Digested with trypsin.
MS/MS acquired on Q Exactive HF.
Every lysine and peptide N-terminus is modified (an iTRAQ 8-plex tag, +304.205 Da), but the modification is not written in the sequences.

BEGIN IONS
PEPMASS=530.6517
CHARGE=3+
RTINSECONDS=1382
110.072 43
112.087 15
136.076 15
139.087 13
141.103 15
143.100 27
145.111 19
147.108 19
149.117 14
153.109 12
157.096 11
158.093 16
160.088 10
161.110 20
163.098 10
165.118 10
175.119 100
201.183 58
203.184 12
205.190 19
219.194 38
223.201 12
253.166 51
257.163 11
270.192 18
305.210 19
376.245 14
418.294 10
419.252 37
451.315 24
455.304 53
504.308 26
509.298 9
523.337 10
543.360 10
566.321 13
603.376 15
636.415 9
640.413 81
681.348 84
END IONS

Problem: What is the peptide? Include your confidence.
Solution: {"NFDLRPGVIVR": 0.99}

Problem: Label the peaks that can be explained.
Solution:
immonium R-NH3: 112.087
int GV: 157.096
y1-NH3: 158.093
y1: 175.119
y2-NH3: 257.163
int LR: 270.192
whole tag: 305.210
b1: 419.252
y8^2: 455.304
y9-NH3^2: 504.308
y5: 543.360
b2: 566.321
y6: 640.413
b3: 681.348